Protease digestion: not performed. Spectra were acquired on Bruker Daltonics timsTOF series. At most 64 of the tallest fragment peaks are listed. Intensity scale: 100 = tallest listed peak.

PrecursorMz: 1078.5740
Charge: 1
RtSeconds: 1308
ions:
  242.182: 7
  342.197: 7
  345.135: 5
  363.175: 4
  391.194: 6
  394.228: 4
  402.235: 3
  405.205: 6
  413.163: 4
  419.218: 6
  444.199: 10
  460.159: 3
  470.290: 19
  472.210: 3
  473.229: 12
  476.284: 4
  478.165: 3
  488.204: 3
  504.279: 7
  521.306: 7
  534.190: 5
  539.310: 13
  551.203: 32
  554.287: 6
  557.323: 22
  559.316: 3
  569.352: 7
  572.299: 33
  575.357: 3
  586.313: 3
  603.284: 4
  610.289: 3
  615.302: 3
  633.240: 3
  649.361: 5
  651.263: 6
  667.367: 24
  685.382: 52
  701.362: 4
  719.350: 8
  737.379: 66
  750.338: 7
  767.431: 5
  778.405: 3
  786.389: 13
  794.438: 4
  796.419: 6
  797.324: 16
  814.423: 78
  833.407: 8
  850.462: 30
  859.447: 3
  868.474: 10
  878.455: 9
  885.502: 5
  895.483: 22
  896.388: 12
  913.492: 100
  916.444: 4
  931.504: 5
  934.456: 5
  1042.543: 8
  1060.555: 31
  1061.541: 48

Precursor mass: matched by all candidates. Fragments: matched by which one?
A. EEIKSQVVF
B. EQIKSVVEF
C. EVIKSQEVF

C: EVIKSQEVF.

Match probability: 0.99
Annotation: int. IK 242.182 | b3 342.197 | int. SQE 345.135 | int. SQEV 444.199 | b4 470.290 | int. KSQE 473.229 | b5-H2O 539.310 | b5 557.323 | b6-H2O 667.367 | b6 685.382 | y6 737.379 | b7-H2O 796.419 | b7 814.423 | y7 850.462 | a8 885.502 | b8-H2O 895.483 | b8 913.492 | y8-H2O 931.504 | p-H2O 1060.555 | p-NH3 1061.541